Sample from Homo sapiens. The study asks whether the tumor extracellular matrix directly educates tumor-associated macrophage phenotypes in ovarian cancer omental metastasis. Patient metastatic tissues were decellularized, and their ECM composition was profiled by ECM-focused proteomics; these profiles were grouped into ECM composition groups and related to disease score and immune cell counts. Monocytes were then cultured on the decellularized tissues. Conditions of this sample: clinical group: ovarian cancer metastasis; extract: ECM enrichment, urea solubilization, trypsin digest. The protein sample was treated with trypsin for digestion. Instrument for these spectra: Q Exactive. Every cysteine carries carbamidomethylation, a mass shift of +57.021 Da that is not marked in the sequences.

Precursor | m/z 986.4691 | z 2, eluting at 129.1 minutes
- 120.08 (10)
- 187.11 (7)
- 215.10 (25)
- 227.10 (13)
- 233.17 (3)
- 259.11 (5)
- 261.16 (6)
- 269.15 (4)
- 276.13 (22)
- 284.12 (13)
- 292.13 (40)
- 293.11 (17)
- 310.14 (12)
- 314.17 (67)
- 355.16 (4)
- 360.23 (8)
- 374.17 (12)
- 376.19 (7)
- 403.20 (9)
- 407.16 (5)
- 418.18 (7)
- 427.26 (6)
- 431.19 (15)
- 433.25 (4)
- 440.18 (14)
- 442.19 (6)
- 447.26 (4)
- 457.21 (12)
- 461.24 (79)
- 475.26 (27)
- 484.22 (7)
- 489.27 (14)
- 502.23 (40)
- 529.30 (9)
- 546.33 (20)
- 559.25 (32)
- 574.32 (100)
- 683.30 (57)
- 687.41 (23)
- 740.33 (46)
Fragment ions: 310.14 = y(2), 457.21 = y(3), 683.30 = y(5), 740.33 = y(6), 215.10 = b(2), 314.17 = b(3), 461.24 = b(4), 574.32 = b(5), 687.41 = b(6), 292.13 = y(2)-H2O, 293.11 = y(2)-NH3, 440.18 = y(3)-NH3, 187.11 = a(2), 433.25 = a(4), 546.33 = a(5), 227.10 = internal PE, 233.17 = internal FL-CO, 261.16 = internal FL, 276.13 = internal FQ, 284.12 = internal GPE, 355.16 = internal AGPE, 360.23 = internal VFL, 374.17 = internal PEF, 431.19 = internal GPEF, 489.27 = internal FLID, 502.23 = internal PEFQ, 120.08 = imm. F
Match: DVVFLIDGSQSAGPEFQY
Assignment confidence: very high, 99%
Alternatives: -
PTMs: none
Formula: C90H130N20O30
Calculated mass: 1970.9262 Da
Mass error: -1.3 ppm
Matched intensity: 84%
Bonds covered: 9 of 17
Protein's organism: Homo sapiens
Measured neutral mass: 1970.924 Da
Termini: one end was not made by the enzyme